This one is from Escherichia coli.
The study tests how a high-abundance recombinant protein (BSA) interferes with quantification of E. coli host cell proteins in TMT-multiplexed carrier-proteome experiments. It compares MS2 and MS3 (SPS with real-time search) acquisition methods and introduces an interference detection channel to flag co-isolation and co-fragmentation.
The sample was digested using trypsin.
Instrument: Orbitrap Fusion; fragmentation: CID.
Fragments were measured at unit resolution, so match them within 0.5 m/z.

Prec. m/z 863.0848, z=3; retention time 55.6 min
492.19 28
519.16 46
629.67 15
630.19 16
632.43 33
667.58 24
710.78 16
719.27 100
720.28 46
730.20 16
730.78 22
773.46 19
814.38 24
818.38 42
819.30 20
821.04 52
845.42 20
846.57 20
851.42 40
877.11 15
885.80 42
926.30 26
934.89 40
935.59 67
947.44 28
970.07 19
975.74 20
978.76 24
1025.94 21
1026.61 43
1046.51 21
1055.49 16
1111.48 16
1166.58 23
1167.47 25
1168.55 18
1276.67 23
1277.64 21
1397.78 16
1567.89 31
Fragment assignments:
519.16 → y4
632.43 → y5
719.27 → y6
818.38 → y7
947.44 → y8
1167.47 → y10
492.19 → b2
773.46 → b5
1046.51 → b8
1276.67 → b10
667.58 → b11^2+
710.78 → b12^2+
821.04 → b14^2+
885.80 → b15^2+
934.89 → b16^2+
978.76 → b17^2+
1025.94 → b18-H2O^2+
730.78 → b13-H2O^2+ or b13-NH3^2+
720.28 → y6 isotope
819.30 → y7 isotope
1168.55 → y10 isotope
1277.64 → b10 isotope
Putative peptide: [+229.1629]-YVPALSDATEGSGYEVSINDDR
Confidence: 99%
Other possibilities: none close
Monoisotopic mass: 2586.2288 Da
Explained intensity: 62%
Cleavages seen: 11 of 21
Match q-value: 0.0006
Taxon: Escherichia coli